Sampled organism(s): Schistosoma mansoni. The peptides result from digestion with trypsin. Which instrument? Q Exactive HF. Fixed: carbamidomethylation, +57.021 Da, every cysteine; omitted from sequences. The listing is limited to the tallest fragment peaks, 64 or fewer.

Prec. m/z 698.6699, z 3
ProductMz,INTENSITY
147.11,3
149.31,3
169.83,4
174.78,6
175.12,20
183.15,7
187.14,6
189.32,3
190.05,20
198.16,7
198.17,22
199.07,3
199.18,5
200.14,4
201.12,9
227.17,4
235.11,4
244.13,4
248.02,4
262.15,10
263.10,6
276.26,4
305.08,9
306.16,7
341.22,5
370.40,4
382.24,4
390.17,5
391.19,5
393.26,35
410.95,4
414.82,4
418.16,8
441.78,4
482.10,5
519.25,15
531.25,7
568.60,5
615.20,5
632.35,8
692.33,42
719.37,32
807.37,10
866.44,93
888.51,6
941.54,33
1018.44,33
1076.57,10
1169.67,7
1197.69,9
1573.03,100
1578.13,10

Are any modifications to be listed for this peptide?
Yes. To be listed: acetylation on the N-terminus and oxidation on M1.

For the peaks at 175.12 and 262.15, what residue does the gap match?
The gap equals 87.03 and corresponds to serine (S), which has a residue mass of 87.03.

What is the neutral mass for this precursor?
2092.988 Da = 3 × (m/z − 1.00728).

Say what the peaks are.
175.12 [y1]; 262.15 [y2]; 391.19 [y3]; 519.25 [y4]; 719.37 [y6]; 866.44 [y7]; 1076.57 [y9]; 190.05 [b1]; 305.08 [b2]; 418.16 [b3]; 531.25 [b4]; 1018.44 [b8]; 390.17 [a3]; 199.18 [internal LL-28]; 201.12 [internal SI]; 227.17 [internal LL]; 235.11 [internal FS]; 244.13 [internal DK]

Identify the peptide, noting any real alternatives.
[Acetyl]-M[Oxidation]DLLDKDEPIFSIQESR (almost certain)

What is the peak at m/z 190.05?
The identity of the m/z 190.05 peak is b1: the first residue (M), charge 1+.